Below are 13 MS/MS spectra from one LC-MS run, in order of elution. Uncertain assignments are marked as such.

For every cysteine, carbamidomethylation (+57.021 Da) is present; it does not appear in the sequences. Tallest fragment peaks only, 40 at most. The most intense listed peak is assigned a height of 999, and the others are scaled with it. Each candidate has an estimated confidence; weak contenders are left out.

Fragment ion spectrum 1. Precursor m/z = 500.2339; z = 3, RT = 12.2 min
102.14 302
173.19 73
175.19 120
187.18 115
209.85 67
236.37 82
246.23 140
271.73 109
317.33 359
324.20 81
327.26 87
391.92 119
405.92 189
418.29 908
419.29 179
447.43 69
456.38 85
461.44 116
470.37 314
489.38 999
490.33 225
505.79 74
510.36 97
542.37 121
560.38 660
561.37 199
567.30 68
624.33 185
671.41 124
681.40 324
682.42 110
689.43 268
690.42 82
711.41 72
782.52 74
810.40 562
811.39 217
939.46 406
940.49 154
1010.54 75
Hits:
1. VSHGEGGGEEAATAAR - low, 60%
Identified fragments: none made

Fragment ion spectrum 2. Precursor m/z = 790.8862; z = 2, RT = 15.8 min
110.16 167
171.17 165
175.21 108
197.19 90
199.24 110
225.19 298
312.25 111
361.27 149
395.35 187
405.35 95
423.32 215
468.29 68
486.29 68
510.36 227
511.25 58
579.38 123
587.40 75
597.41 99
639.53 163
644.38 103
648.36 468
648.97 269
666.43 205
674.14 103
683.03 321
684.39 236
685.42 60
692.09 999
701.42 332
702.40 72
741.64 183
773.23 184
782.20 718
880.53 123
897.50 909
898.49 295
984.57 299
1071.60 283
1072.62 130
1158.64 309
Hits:
1. VVSHSSSPVGGPEGER - low, 60%
Identified fragments: none made

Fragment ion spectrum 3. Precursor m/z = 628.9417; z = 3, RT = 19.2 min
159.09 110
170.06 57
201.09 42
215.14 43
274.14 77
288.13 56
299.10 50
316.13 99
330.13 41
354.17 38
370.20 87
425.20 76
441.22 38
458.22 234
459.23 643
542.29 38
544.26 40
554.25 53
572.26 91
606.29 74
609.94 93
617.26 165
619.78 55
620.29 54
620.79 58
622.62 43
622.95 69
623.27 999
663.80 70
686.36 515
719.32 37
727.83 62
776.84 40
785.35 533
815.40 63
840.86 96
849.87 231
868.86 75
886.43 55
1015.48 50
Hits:
1. WEDQDIEDDHRNQGK - fairly high, 90%
Matched intensity: 47%
Residues the ladder does not order: I6-D9, H10-K15
Identified fragments:
159.09 110 imm(W)
170.06 57 unassigned
201.09 42 unassigned
215.14 43 unassigned
274.14 77 unassigned
288.13 56 a2
299.10 50 unassigned
316.13 99 b2
330.13 41 unassigned
354.17 38 unassigned
370.20 87 y6++
425.20 76 unassigned
441.22 38 unassigned
458.22 234 unassigned
459.23 643 unassigned
542.29 38 unassigned
544.26 40 unassigned
554.25 53 unassigned
572.26 91 unassigned
606.29 74 y10++
609.94 93 unassigned
617.26 165 unassigned
619.78 55 unassigned
620.29 54 unassigned
620.79 58 unassigned
622.62 43 unassigned
622.95 69 unassigned
623.27 999 p-NH3+++
663.80 70 y11++
686.36 515 unassigned
719.32 37 y12-NH3++
727.83 62 y12++
776.84 40 y13-NH3++
785.35 533 y13++
815.40 63 unassigned
840.86 96 y14-H2O++
849.87 231 y14++
868.86 75 unassigned
886.43 55 unassigned
1015.48 50 unassigned

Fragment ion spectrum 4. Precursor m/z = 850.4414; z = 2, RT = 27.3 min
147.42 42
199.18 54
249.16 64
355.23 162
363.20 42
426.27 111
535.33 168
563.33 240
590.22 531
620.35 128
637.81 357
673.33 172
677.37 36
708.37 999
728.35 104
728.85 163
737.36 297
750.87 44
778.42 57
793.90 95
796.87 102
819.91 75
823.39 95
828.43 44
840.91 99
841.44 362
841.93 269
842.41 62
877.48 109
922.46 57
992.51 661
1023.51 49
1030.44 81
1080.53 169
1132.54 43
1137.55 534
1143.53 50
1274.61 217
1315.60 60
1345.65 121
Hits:
1. IIQAHGGTVDPTFTSR - high, 99%
Matched intensity: 82%
Residues the ladder does not order: P11-F13, T14-R16
Identified fragments:
147.42 42 unassigned
199.18 54 a2
249.16 64 unassigned
355.23 162 b3
363.20 42 y3
426.27 111 b4
535.33 168 a5
563.33 240 b5
590.22 531 unassigned
620.35 128 b6
637.81 357 y12++
673.33 172 y13++
677.37 36 b7
708.37 999 y6
728.35 104 y14-H2O++
728.85 163 y14-NH3++
737.36 297 y14++
750.87 44 unassigned
778.42 57 b8
793.90 95 y15++
796.87 102 unassigned
819.91 75 unassigned
823.39 95 y7
828.43 44 unassigned
840.91 99 unassigned
841.44 362 p-H2O++
841.93 269 p-NH3++
842.41 62 unassigned
877.48 109 b9
922.46 57 y8
992.51 661 b10
1023.51 49 y9
1030.44 81 unassigned
1080.53 169 y10
1132.54 43 unassigned
1137.55 534 y11
1143.53 50 unassigned
1274.61 217 y12
1315.60 60 unassigned
1345.65 121 y13

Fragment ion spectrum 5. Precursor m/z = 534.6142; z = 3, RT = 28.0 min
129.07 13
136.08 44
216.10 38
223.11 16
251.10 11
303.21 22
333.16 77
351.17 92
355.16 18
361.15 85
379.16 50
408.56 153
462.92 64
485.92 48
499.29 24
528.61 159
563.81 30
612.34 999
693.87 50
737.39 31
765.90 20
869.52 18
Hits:
1. AGSYPEGAPAVLADKR - high, 99%
Matched intensity: 86%
Residues the ladder does not order: G7-A8, P9-D14, K15-R16
Identified fragments:
129.07 13 b2
136.08 44 imm(Y)
216.10 38 b3
223.11 16 int(SY-CO)
251.10 11 int(SY)
303.21 22 y2
333.16 77 unassigned
351.17 92 a4
355.16 18 int(PEGA)
361.15 85 b4-H2O
379.16 50 b4
408.56 153 unassigned
462.92 64 y13+++
485.92 48 unassigned
499.29 24 y10++
528.61 159 p-H2O+++
563.81 30 y11++
612.34 999 y12++
693.87 50 y13++
737.39 31 y14++
765.90 20 y15++
869.52 18 y8

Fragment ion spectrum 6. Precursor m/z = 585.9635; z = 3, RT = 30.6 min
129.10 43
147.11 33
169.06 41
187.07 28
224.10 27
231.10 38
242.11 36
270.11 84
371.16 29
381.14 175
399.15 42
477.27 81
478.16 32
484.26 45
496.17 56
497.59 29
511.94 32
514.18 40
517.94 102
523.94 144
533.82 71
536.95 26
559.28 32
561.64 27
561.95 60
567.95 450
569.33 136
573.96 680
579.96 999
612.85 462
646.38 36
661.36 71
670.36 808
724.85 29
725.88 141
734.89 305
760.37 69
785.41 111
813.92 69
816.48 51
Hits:
1. EGTEDSALHGIEELKK - high, 99%
Matched intensity: 66%
Residues the ladder does not order: G10-I11, E12-K15
Identified fragments:
129.10 43 y1-H2O
147.11 33 y1
169.06 41 b2-H2O
187.07 28 b2
224.10 27 unassigned
231.10 38 int(TE)
242.11 36 unassigned
270.11 84 b3-H2O
371.16 29 unassigned
381.14 175 unassigned
399.15 42 b4-H2O
477.27 81 y8++
478.16 32 unassigned
484.26 45 unassigned
496.17 56 unassigned
497.59 29 unassigned
511.94 32 unassigned
514.18 40 b5-H2O
517.94 102 unassigned
523.94 144 y14+++
533.82 71 y9++
536.95 26 unassigned
559.28 32 unassigned
561.64 27 unassigned
561.95 60 unassigned
567.95 450 unassigned
569.33 136 y10++
573.96 680 unassigned
579.96 999 p-H2O+++
612.85 462 y11++
646.38 36 y5
661.36 71 y12-H2O++
670.36 808 y12++
724.85 29 unassigned
725.88 141 y13-H2O++
734.89 305 y13++
760.37 69 unassigned
785.41 111 y14++
813.92 69 y15++
816.48 51 y7

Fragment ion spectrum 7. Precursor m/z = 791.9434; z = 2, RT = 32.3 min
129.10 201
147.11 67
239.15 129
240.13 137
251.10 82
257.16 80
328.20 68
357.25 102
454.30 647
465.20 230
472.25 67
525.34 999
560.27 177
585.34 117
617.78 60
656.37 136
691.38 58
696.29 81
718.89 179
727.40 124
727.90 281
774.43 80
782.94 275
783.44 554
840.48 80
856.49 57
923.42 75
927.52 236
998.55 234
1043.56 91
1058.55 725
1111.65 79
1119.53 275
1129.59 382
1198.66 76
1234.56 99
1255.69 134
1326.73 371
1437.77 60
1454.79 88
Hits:
1. KQAGSLASLSDAPPLK - high, 99%
Matched intensity: 83%
Residues the ladder does not order: S10-D11, P14-L15
Identified fragments:
129.10 201 y1-H2O
147.11 67 y1
239.15 129 b2-H2O
240.13 137 b2-NH3
251.10 82 unassigned
257.16 80 b2
328.20 68 b3
357.25 102 y3
454.30 647 y4
465.20 230 unassigned
472.25 67 b5
525.34 999 y5
560.27 177 unassigned
585.34 117 b6
617.78 60 unassigned
656.37 136 b7
691.38 58 unassigned
696.29 81 unassigned
718.89 179 b15++
727.40 124 y7
727.90 281 y15++
774.43 80 unassigned
782.94 275 p-H2O++
783.44 554 p-NH3++
840.48 80 y8
856.49 57 b9
923.42 75 unassigned
927.52 236 y9
998.55 234 y10
1043.56 91 unassigned
1058.55 725 b11
1111.65 79 unassigned
1119.53 275 unassigned
1129.59 382 b12
1198.66 76 y12
1234.56 99 unassigned
1255.69 134 y13
1326.73 371 y14
1437.77 60 y15-NH3
1454.79 88 y15

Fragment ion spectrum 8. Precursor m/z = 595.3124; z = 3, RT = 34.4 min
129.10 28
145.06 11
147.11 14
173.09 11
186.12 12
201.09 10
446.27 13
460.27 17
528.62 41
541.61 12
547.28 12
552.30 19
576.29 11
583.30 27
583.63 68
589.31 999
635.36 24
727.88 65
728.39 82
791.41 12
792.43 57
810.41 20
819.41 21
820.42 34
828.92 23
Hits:
1. EAGAWNHGTFRLSPLK - fairly high, 90%
Matched intensity: 81%
Residues the ladder does not order: G3-A4, N6-L15
Identified fragments:
129.10 28 y1-H2O
145.06 11 unassigned
147.11 14 y1
173.09 11 a2
186.12 12 unassigned
201.09 10 b2
446.27 13 unassigned
460.27 17 unassigned
528.62 41 y14+++
541.61 12 unassigned
547.28 12 unassigned
552.30 19 y15+++
576.29 11 unassigned
583.30 27 unassigned
583.63 68 unassigned
589.31 999 p-H2O+++
635.36 24 y11++
727.88 65 unassigned
728.39 82 y12++
791.41 12 unassigned
792.43 57 y14++
810.41 20 b15-H2O++
819.41 21 b15++
820.42 34 unassigned
828.92 23 unassigned

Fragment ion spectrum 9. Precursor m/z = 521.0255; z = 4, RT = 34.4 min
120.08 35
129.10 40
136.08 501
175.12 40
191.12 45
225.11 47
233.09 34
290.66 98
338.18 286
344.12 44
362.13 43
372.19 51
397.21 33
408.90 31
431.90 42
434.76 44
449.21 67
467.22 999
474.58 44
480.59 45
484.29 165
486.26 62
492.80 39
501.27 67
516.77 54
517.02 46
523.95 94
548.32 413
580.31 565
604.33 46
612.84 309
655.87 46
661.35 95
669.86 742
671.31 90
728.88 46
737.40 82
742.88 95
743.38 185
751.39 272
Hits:
1. KLLTQHFVQENYLEYR - high, 99%
Matched intensity: 86%
Residues the ladder does not order: K1-F7
Identified fragments:
120.08 35 imm(F)
129.10 40 unassigned
136.08 501 imm(Y)
175.12 40 y1
191.12 45 unassigned
225.11 47 y3-H2O++
233.09 34 unassigned
290.66 98 y4++
338.18 286 y2
344.12 44 unassigned
362.13 43 unassigned
372.19 51 y5++
397.21 33 unassigned
408.90 31 b10+++
431.90 42 unassigned
434.76 44 b7++
449.21 67 y3-H2O
467.22 999 y3
474.58 44 unassigned
480.59 45 unassigned
484.29 165 b8++
486.26 62 unassigned
492.80 39 unassigned
501.27 67 b12+++
516.77 54 p-NH3++++
517.02 46 p-NH3++++ M+1
523.95 94 unassigned
548.32 413 b9++
580.31 565 y4
604.33 46 b10-NH3++
612.84 309 b10++
655.87 46 unassigned
661.35 95 b11-NH3++
669.86 742 b11++
671.31 90 unassigned
728.88 46 unassigned
737.40 82 unassigned
742.88 95 b12-NH3++
743.38 185 y5
751.39 272 b12++

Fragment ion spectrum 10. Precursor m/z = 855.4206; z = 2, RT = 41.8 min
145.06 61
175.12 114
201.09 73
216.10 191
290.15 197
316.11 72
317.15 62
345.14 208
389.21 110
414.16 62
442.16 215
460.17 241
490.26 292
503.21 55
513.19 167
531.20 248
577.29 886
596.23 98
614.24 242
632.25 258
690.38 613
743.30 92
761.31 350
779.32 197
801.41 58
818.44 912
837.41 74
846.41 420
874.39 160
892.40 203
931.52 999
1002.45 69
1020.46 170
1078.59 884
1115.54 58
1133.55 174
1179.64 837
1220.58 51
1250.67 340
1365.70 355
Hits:
1. SGAEDATFLQISTVDR - high, 99%
Matched intensity: 97%
Residues the ladder does not order: S1-G2
Identified fragments:
145.06 61 b2
175.12 114 y1
201.09 73 int(AE)
216.10 191 b3
290.15 197 y2
316.11 72 int(AED)
317.15 62 a4
345.14 208 b4
389.21 110 y3
414.16 62 unassigned
442.16 215 b5-H2O
460.17 241 b5
490.26 292 y4
503.21 55 a6
513.19 167 b6-H2O
531.20 248 b6
577.29 886 y5
596.23 98 unassigned
614.24 242 b7-H2O
632.25 258 b7
690.38 613 y6
743.30 92 unassigned
761.31 350 b8-H2O
779.32 197 b8
801.41 58 y7-NH3
818.44 912 y7
837.41 74 unassigned
846.41 420 p-H2O++
874.39 160 b9-H2O
892.40 203 b9
931.52 999 y8
1002.45 69 b10-H2O
1020.46 170 b10
1078.59 884 y9
1115.54 58 b11-H2O
1133.55 174 b11
1179.64 837 y10
1220.58 51 b12
1250.67 340 y11
1365.70 355 y12

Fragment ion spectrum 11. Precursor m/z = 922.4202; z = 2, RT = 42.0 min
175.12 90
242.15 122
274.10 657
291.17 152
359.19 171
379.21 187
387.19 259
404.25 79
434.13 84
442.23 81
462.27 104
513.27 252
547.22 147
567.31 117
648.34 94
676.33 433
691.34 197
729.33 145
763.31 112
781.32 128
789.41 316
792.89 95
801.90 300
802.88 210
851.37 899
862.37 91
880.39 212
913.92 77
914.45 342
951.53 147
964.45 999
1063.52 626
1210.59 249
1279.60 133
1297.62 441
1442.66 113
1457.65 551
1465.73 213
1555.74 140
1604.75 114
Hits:
1. SDAICSFVICNDSSLR - high, 99%
Matched intensity: 62%
Residues the ladder does not order: S1-A3, N11-D12, S13-L15
Identified fragments:
175.12 90 y1
242.15 122 unassigned
274.10 657 b3
291.17 152 unassigned
359.19 171 a4
379.21 187 unassigned
387.19 259 b4
404.25 79 unassigned
434.13 84 unassigned
442.23 81 unassigned
462.27 104 y4
513.27 252 unassigned
547.22 147 b5
567.31 117 unassigned
648.34 94 unassigned
676.33 433 unassigned
691.34 197 y6
729.33 145 y12++
763.31 112 b7-H2O
781.32 128 b7
789.41 316 unassigned
792.89 95 unassigned
801.90 300 unassigned
802.88 210 unassigned
851.37 899 y7
862.37 91 b8-H2O
880.39 212 b8
913.92 77 unassigned
914.45 342 unassigned
951.53 147 unassigned
964.45 999 y8
1063.52 626 y9
1210.59 249 y10
1279.60 133 unassigned
1297.62 441 y11
1442.66 113 unassigned
1457.65 551 y12
1465.73 213 unassigned
1555.74 140 unassigned
1604.75 114 unassigned

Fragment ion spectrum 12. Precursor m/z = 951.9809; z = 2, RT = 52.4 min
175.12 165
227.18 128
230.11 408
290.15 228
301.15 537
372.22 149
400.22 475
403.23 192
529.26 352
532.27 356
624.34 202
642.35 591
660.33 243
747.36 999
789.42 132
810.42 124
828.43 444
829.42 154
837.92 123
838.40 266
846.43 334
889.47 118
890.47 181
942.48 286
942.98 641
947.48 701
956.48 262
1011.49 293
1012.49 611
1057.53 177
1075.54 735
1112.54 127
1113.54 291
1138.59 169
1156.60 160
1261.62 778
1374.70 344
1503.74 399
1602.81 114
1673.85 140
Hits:
1. TQAVELWQTVSQELDR - high, 99%
Matched intensity: 79%
Residues the ladder does not order: T1-Q2
Identified fragments:
175.12 165 y1
227.18 128 unassigned
230.11 408 b2
290.15 228 y2
301.15 537 b3
372.22 149 a4
400.22 475 b4
403.23 192 y3
529.26 352 b5
532.27 356 y4
624.34 202 b6-H2O
642.35 591 b6
660.33 243 y5
747.36 999 y6
789.42 132 unassigned
810.42 124 b7-H2O
828.43 444 b7
829.42 154 unassigned
837.92 123 unassigned
838.40 266 unassigned
846.43 334 y7
889.47 118 unassigned
890.47 181 unassigned
942.48 286 unassigned
942.98 641 p-H2O++
947.48 701 y8
956.48 262 b8
1011.49 293 unassigned
1012.49 611 unassigned
1057.53 177 b9
1075.54 735 y9
1112.54 127 unassigned
1113.54 291 unassigned
1138.59 169 b10-H2O
1156.60 160 b10
1261.62 778 y10
1374.70 344 y11
1503.74 399 y12
1602.81 114 y13
1673.85 140 y14

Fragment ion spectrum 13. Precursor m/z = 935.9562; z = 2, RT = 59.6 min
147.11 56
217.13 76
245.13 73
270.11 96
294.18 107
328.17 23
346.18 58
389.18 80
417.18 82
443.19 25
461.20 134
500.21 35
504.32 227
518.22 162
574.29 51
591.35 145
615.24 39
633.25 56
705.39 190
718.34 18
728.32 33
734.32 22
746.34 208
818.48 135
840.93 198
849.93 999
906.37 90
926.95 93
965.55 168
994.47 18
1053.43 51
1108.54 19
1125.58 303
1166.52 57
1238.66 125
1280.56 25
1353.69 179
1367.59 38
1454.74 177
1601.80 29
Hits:
1. GDPFTDLCFLNSPIFK - high, 99%
Matched intensity: 99%
Residues the ladder does not order: G1-D2, P13-I14
Identified fragments:
147.11 56 y1
217.13 76 int(PF-CO)
245.13 73 int(PF)
270.11 96 b3
294.18 107 y2
328.17 23 int(PFT-H2O)
346.18 58 int(PFT)
389.18 80 a4
417.18 82 b4
443.19 25 unassigned
461.20 134 int(DPFT)
500.21 35 b5-H2O
504.32 227 y4
518.22 162 b5
574.29 51 int(PFTDL)
591.35 145 y5
615.24 39 b6-H2O
633.25 56 b6
705.39 190 y6
718.34 18 a7
728.32 33 b7-H2O
734.32 22 int(PFTDLC)
746.34 208 b7
818.48 135 y7
840.93 198 y14-H2O++
849.93 999 y14++
906.37 90 b8
926.95 93 p-H2O++
965.55 168 y8
994.47 18 unassigned
1053.43 51 b9
1108.54 19 y9-NH3
1125.58 303 y9
1166.52 57 b10
1238.66 125 y10
1280.56 25 b11
1353.69 179 y11
1367.59 38 b12
1454.74 177 y12
1601.80 29 y13

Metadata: Conditions of this sample: run type: standard. Fragmentation used: HCD. No biological sample was used; the peptides were synthesised.